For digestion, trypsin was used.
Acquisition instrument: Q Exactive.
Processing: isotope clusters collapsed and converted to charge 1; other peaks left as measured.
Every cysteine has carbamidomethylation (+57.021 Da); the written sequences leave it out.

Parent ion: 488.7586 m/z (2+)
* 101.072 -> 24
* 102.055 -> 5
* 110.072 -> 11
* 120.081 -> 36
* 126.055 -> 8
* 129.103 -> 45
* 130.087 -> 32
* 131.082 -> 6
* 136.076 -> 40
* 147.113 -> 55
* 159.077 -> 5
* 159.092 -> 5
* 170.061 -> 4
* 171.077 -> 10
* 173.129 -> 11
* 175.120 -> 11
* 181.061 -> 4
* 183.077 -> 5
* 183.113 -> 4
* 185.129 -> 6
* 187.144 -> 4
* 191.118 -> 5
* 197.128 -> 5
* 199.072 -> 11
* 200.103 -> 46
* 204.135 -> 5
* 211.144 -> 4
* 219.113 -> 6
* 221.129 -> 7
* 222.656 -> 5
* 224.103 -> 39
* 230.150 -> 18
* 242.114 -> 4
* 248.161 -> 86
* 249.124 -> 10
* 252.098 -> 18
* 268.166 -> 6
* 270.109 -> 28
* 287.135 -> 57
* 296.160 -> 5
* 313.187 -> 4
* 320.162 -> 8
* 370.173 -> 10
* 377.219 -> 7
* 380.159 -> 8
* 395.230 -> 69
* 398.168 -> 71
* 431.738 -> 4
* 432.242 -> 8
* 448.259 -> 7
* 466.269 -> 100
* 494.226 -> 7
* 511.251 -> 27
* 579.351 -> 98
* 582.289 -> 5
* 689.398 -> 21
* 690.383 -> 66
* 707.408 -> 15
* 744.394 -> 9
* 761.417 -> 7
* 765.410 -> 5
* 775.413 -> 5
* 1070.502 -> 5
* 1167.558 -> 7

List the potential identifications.
(pyro)-QSAQLAFTK [confident]

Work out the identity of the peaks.
147.113 (y1), 248.161 (y2), 395.230 (y3), 466.269 (y4), 579.351 (y5), 707.408 (y6), 199.072 (b2), 270.109 (b3), 398.168 (b4), 511.251 (b5), 582.289 (b6), 129.103 (y1-H2O), 130.087 (y1-NH3), 230.150 (y2-H2O), 377.219 (y3-H2O), 448.259 (y4-H2O), 689.398 (y6-H2O), 690.383 (y6-NH3), 761.417 (y7-NH3), 181.061 (b2-H2O), 252.098 (b3-H2O), 380.159 (b4-H2O), 494.226 (b5-NH3), 171.077 (a2), 242.114 (a3), 370.173 (a4), 131.082 (SA-CO internal), 159.077 (SA internal), 185.129 (LA internal), 191.118 (AF-CO internal), 200.103 (AQ internal), 219.113 (AF internal), 221.129 (FT-CO internal), 249.124 (FT internal), 287.135 (SAQ internal), 313.187 (AQL internal), 320.162 (AFT internal), 101.072 (Q immonium), 120.081 (F immonium)